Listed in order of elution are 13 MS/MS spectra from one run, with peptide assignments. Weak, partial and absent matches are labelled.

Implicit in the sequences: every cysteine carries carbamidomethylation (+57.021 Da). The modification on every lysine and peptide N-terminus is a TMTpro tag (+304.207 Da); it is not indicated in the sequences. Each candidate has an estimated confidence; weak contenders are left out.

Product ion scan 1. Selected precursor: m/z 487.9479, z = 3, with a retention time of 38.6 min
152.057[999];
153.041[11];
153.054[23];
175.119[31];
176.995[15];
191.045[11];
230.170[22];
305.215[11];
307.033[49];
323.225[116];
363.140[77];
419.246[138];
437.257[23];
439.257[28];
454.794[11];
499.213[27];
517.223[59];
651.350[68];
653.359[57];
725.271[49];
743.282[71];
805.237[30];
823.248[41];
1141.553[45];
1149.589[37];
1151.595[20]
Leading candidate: KGNYSER - good, 90%
Error: -1.0 ppm
Fragment matches: 175.119: y(1), 305.215: whole tag, 454.794: b(3)^2

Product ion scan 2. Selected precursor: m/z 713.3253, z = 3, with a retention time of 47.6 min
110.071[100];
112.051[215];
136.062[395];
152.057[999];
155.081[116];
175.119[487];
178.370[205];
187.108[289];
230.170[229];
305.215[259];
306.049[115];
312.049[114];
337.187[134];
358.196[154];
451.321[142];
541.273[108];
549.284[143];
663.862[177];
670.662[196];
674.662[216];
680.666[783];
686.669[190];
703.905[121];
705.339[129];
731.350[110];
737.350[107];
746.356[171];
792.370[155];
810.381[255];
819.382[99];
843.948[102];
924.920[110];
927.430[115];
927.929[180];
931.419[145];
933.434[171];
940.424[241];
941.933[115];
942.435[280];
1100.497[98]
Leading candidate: EDSSSLASEDRSS(ph)VER - tentative, 45%; or EDSSSLASEDRS(ph)SVER - tentative, 40%
These differ only in where the modification sits.
Fragment matches, assuming the first: 175.119: y(1), 305.215: whole tag, 358.196: y(6)-H3PO4^2, 549.284: b(2), 680.666: precursor-H3PO4^3, 705.339: b(4)-H2O, 746.356: y(14)-H3PO4^2, 792.370: b(5)-H2O, 810.381: b(5), 819.382: b(13)-H3PO4^2, 933.434: b(15)-H3PO4^2

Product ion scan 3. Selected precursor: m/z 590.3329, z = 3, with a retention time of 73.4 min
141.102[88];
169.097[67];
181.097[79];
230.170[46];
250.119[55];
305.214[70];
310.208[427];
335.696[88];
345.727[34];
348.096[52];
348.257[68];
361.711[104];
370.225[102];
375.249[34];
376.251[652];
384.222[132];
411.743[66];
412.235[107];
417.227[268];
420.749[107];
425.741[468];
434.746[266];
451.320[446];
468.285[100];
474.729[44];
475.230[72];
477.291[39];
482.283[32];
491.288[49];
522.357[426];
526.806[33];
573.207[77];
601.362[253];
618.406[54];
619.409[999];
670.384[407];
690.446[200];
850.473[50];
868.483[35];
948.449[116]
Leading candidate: APQS(ph)PTLAPAK - firm, 99%
Error: -0.7 ppm
Fragment matches: 141.102: int(AP-CO), 169.097: int(AP), 305.214: whole tag, 310.208: y(3)^2, 345.727: y(4)^2, 348.257: a(1), 376.251: b(1), 451.320: y(1), 522.357: y(2), 601.362: b(3), 619.409: y(3), 670.384: b(4)-H3PO4, 690.446: y(4), 868.483: b(6)-H3PO4, 948.449: b(6)-H2O

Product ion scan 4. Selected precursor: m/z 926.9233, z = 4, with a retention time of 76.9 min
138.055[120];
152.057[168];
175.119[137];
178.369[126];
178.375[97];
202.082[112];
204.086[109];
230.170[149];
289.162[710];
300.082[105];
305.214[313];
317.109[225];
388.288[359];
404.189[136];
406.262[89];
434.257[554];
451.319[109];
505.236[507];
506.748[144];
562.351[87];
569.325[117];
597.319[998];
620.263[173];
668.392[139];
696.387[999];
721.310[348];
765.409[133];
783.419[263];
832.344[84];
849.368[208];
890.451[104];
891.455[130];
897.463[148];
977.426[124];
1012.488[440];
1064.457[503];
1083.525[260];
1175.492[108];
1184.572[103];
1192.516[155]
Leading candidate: EYVSNDATQS(ph)DDEEKLQSQQTDTDGGR - good, 95%
Error: +0.6 ppm
Fragment matches: 175.119: y(1), 202.082: int(SN), 289.162: y(3), 305.214: whole tag, 317.109: int(SND), 404.189: y(4), 406.262: a(1), 434.257: b(1), 505.236: y(5), 562.351: int(EK), 569.325: a(2), 597.319: b(2), 620.263: y(6), 668.392: a(3), 696.387: b(3), 721.310: y(7), 765.409: b(4)-H2O, 783.419: b(4), 832.344: y(8)-NH3, 849.368: y(8), 897.463: b(5), 977.426: y(9), 1012.488: b(6), 1064.457: y(10), 1083.525: b(7), 1175.492: y(11)-NH3, 1184.572: b(8), 1192.516: y(11)

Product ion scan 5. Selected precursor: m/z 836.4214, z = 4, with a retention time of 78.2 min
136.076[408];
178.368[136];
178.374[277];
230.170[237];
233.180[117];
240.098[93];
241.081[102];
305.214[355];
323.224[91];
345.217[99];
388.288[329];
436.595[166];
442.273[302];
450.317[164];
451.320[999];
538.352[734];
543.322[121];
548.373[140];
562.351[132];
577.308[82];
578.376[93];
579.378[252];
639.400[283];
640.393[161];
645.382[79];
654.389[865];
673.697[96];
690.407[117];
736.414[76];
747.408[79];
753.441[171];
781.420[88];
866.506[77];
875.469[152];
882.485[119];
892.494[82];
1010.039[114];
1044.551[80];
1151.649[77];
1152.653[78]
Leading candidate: HTFGQKPS(ph)LSTEDSQEENTSK - tentative, 40%; or HTFGQKPSLS(ph)TEDSQEENTSK - speculative, 35%; or HTFGQKPSLST(ph)EDSQEENTSK - speculative, 15%; or HTFGQKPSLSTEDS(ph)QEENTSK - speculative, 5%
These differ only in where the modification sits.
Fragment matches, assuming the first: 305.214: whole tag, 436.595: b(6)^3, 442.273: b(1), 451.320: y(1), 538.352: y(2), 543.322: b(2), 639.400: y(3), 645.382: b(6)-H2O^2, 654.389: b(6)^2, 736.414: y(4)-NH3, 747.408: b(4), 753.441: y(4), 875.469: b(5), 882.485: y(5), 1010.039: b(13)-H3PO4^2

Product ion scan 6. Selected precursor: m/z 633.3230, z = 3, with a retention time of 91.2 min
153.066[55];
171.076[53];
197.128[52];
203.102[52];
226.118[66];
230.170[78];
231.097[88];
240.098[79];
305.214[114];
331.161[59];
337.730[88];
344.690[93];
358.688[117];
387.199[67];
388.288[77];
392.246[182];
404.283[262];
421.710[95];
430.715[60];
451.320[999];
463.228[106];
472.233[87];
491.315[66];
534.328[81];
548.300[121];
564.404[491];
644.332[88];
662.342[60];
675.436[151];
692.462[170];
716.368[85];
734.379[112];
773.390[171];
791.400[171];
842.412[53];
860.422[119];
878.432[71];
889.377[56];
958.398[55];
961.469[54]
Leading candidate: SSS(ph)WGSTEQLK - tentative, 55%; or SS(ph)SWGSTEQLK - tentative, 45%
These differ only in where the modification sits.
Fragment matches, assuming the first: 203.102: int(TE-CO), 231.097: int(TE), 305.214: whole tag, 392.246: b(1), 451.320: y(1), 548.300: b(3)-H3PO4, 564.404: y(2), 675.436: y(3)-NH3, 692.462: y(3), 734.379: b(4)-H3PO4, 791.400: b(5)-H3PO4, 878.432: b(6)-H3PO4, 889.377: b(5), 958.398: b(6)-H2O

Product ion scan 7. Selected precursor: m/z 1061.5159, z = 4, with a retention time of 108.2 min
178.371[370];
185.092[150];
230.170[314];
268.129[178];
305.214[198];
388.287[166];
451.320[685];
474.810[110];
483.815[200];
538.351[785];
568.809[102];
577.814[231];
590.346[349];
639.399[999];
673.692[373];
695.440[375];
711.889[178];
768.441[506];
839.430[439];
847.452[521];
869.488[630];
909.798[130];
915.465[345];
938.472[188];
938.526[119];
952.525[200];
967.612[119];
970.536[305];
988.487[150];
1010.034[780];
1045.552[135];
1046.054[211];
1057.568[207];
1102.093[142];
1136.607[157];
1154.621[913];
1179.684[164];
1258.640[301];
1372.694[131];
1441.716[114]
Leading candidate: TEKPDQDRDPIDALS(ph)EDLDSCPSTTETSK - good, 95%
Error: +0.0 ppm
Fragment matches: 185.092: int(PS), 305.214: whole tag, 451.320: y(1), 538.351: y(2), 568.809: y(8)-H2O^2, 577.814: y(8)^2, 590.346: b(5)^2, 639.399: y(3), 673.692: b(12)^3, 711.889: b(7)^2, 768.441: y(4), 847.452: b(9)^2, 869.488: y(5), 952.525: b(11)^2, 967.612: b(3), 970.536: y(6), 1010.034: b(12)^2, 1045.552: b(13)^2, 1046.054: b(13)^2 M+1, 1057.568: y(7), 1102.093: b(14)^2, 1136.607: y(8)-H2O, 1154.621: y(8), 1179.684: b(5), 1258.640: b(17)-H3PO4^2, 1372.694: b(19)-H3PO4^2

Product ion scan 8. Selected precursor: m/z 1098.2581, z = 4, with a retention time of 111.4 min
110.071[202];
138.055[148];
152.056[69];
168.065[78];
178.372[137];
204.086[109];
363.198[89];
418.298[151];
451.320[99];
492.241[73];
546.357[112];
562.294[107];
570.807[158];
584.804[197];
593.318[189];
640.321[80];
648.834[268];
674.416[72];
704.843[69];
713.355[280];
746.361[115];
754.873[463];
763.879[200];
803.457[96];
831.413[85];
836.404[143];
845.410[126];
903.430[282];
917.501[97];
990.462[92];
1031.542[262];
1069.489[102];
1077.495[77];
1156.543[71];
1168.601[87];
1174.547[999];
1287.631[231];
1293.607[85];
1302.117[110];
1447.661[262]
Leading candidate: LQQENNHQETYPLSVS(ph)PVENNHCLPSSPWQESTR - fair, 80%; or LQQENNHQETYPLS(ph)VSPVENNHCLPSSPWQESTR - speculative, 15%
These differ only in where the modification sits.
Fragment matches, assuming the first: 110.071: imm. H, 363.198: y(3), 418.298: b(1), 492.241: y(4), 546.357: b(2), 584.804: b(7)^2, 640.321: b(8)-NH3^2, 648.834: b(8)^2, 674.416: b(3), 704.843: b(9)-NH3^2, 713.355: b(9)^2, 754.873: b(10)-H2O^2, 763.879: b(10)^2, 803.457: b(4), 836.404: b(11)-H2O^2, 845.410: b(11)^2, 903.430: y(7), 917.501: b(5), 990.462: y(8), 1031.542: b(6), 1069.489: y(18)^2, 1077.495: y(9), 1156.543: y(10)-H2O, 1168.601: b(7), 1174.547: y(10), 1287.631: y(11), 1302.117: y(23)-H3PO4^2, 1447.661: y(12)

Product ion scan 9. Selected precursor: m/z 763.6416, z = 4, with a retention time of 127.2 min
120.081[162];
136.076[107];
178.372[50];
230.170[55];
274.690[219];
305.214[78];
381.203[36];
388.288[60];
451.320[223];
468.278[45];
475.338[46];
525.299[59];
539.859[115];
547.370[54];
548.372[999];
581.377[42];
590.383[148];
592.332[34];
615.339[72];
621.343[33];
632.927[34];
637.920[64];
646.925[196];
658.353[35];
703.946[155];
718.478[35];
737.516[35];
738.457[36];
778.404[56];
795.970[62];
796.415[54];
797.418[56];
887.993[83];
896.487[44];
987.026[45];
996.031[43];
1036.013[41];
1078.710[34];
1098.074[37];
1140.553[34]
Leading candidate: KIVETINS(ph)DSDS(ph)EFGIPK - tentative, 55%; or KIVETINS(ph)DS(ph)DSEFGIPK - speculative, 35%
These differ only in where the modification sits.
Fragment matches, assuming the first: 120.081: imm. F, 274.690: y(2)^2, 305.214: whole tag, 451.320: y(1), 475.338: b(3)^2, 539.859: b(4)^2, 548.372: y(2), 581.377: b(5)-H2O^2, 590.383: b(5)^2, 637.920: b(6)-H2O^2, 646.925: b(6)^2, 703.946: b(7)^2, 718.478: y(4), 737.516: b(1), 738.457: b(8)-H3PO4^2, 795.970: b(9)-H3PO4^2, 1078.710: b(4)

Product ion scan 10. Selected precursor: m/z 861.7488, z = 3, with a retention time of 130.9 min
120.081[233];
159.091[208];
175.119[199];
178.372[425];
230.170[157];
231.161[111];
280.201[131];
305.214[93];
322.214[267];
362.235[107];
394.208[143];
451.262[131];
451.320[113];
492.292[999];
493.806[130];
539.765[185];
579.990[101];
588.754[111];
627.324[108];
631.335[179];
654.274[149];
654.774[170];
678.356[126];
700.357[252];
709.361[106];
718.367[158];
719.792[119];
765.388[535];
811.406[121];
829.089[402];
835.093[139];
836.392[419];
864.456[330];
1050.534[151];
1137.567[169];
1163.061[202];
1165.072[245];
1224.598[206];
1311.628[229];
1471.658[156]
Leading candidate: RLS(ph)GSNLCSSSWVSADGFLR - good, 90%; or RLSGS(ph)NLCSSSWVSADGFLR - speculative, 10%
These differ only in where the modification sits.
Error: -1.1 ppm
Fragment matches, assuming the first: 120.081: imm. F, 159.091: imm. W, 175.119: y(1), 231.161: b(1)^2, 305.214: whole tag, 322.214: b(3)-H3PO4^2, 451.262: b(6)-H3PO4^2, 492.292: y(4), 631.335: b(9)-H3PO4^2, 678.356: y(6), 718.367: b(11)-H3PO4^2, 765.388: y(7), 811.406: b(12)-H3PO4^2, 829.089: precursor-H3PO4^3, 864.456: y(8), 1050.534: y(9), 1137.567: y(10), 1224.598: y(11), 1311.628: y(12), 1471.658: y(13)

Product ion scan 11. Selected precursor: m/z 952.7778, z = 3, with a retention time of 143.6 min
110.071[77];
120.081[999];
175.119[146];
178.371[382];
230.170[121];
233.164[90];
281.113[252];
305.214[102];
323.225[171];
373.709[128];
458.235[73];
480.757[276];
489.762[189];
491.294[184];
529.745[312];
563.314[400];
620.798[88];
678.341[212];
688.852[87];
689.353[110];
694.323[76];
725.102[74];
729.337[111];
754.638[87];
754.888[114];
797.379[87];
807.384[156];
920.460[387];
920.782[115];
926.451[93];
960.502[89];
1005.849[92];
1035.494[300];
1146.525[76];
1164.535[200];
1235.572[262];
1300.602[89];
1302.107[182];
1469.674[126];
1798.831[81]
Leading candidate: S(ph)RSEVDLSESFAEDLEDTSSIR - tentative, 55%; or SRS(ph)EVDLSESFAEDLEDTSSIR - tentative, 45%
These differ only in where the modification sits.
Fragment matches, assuming the first: 120.081: imm. F, 175.119: y(1), 305.214: whole tag, 373.709: b(4)-H3PO4^2, 480.757: b(6)-H3PO4^2, 529.745: b(6)^2, 563.314: y(5), 620.798: b(8)-H2O^2, 678.341: y(6), 688.852: b(10)-H3PO4^2, 689.353: b(10)-H3PO4^2 M+1, 694.323: b(9)^2, 807.384: y(7), 920.460: y(8), 960.502: b(6)-H3PO4, 1035.494: y(9), 1146.525: y(10)-H2O, 1164.535: y(10), 1235.572: y(11), 1469.674: y(13), 1798.831: y(16)

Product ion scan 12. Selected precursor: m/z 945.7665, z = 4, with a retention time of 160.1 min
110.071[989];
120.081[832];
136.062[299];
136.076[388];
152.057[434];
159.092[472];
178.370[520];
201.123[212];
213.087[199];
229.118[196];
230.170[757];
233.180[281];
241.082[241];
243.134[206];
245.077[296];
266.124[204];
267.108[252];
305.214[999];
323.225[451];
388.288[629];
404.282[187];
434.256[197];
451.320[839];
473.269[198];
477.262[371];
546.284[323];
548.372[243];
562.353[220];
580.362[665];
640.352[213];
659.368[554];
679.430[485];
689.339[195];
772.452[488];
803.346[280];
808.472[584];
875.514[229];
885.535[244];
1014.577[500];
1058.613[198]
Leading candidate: GDS(ph)LILEHQWELEKLELLHEVEK - firm, 99%
Error: +0.0 ppm
Fragment matches: 110.071: imm. H, 159.092: imm. W, 201.123: int(EV-CO), 229.118: int(EV), 243.134: int(LE), 266.124: int(HQ), 267.108: int(EH), 305.214: whole tag, 434.256: y(8)^3, 451.320: y(1), 473.269: y(5)^2, 477.262: b(2), 546.284: b(3)-H3PO4, 562.353: y(2)-H2O, 580.362: y(2), 640.352: b(9)-H3PO4^2, 659.368: b(4)-H3PO4, 679.430: y(3), 689.339: b(9)^2, 772.452: b(5)-H3PO4, 808.472: y(4), 885.535: b(6)-H3PO4, 1014.577: b(7)-H3PO4, 1058.613: y(6)

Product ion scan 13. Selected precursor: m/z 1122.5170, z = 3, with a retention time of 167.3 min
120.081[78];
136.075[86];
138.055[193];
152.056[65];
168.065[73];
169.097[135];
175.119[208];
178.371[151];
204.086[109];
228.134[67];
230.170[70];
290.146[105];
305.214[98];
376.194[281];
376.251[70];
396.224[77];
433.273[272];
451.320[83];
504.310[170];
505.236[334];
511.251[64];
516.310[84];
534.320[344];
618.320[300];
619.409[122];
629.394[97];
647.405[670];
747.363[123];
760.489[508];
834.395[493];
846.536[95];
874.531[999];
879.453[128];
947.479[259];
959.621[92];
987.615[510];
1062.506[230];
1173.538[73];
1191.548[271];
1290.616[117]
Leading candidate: QTLINIPALNDS(ph)DS(ph)EVEDISEIESNR - firm, 99%
Error: +0.2 ppm
Fragment matches: 169.097: int(PA), 175.119: y(1), 228.134: int(IN), 305.214: whole tag, 376.194: y(3), 396.224: int(NIPA), 433.273: b(1), 505.236: y(4), 511.251: int(PALND), 516.310: b(2)-H2O, 534.320: b(2), 618.320: y(5), 619.409: a(3), 629.394: b(3)-H2O, 647.405: b(3), 747.363: y(6), 760.489: b(4), 834.395: y(7), 846.536: a(5), 874.531: b(5), 947.479: y(8), 959.621: a(6), 987.615: b(6), 1062.506: y(9), 1173.538: y(10)-H2O, 1191.548: y(10), 1290.616: y(11)

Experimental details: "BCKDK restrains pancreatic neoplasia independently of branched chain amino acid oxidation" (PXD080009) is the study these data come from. Source organism: Mus musculus. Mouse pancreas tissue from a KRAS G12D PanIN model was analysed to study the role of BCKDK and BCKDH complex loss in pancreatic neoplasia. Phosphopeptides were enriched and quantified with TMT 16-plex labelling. Sample details: material: pancreas tissue; extract: phosphopeptide enrichment (Fe-NTA). Proteins were proteolysed with trypsin. MS/MS on Orbitrap Fusion Lumos, fragmentation by HCD.